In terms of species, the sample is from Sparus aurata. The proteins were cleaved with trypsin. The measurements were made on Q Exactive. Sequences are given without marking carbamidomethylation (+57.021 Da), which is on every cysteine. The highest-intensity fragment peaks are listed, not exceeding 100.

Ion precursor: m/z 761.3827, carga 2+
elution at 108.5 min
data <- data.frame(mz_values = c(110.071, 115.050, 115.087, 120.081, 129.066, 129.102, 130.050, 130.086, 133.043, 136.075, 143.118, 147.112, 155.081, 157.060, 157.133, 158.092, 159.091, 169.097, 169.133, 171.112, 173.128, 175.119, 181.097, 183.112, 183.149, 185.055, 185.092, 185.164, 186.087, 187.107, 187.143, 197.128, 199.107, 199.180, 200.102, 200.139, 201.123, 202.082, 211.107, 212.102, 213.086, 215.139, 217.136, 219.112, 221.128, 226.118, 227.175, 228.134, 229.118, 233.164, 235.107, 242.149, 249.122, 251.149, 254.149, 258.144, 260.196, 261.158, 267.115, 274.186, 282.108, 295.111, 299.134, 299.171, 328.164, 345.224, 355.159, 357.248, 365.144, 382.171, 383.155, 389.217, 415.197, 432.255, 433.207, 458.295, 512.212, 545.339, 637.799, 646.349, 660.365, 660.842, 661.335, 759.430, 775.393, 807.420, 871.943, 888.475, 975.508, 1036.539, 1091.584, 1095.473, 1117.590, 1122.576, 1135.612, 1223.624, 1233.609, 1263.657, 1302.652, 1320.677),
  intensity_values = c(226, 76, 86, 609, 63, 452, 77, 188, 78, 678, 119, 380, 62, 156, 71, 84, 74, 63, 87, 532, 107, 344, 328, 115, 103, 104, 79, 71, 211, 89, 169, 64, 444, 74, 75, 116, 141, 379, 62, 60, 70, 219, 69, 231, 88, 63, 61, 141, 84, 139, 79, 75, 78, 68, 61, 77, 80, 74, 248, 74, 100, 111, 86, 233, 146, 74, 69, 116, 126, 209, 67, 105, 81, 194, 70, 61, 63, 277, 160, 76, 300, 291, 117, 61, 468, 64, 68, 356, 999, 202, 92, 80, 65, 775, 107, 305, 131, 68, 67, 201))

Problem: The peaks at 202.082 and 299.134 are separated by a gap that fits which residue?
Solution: Measured gap 97.052 versus residue mass 97.053: a match to proline (P).

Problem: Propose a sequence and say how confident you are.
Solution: SNPTFSLDDISAVR (99%)

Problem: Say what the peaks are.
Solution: immonium F = 120.081, y1-NH3 = 158.092, y1 = 175.119, b2-NH3 = 185.055, b2 = 202.082, int SAV = 258.144, y2 = 274.186, b3-NH3 = 282.108, b3 = 299.134, y3 = 345.224, b4-H2O = 382.171, b4-NH3 = 383.155, y4 = 432.255, int PTFS = 433.207, y5 = 545.339, y6 = 660.365, y12++ = 660.842, y7 = 775.393, y8 = 888.475, y9 = 975.508, y10 = 1122.576, y11 = 1223.624, y12 = 1320.677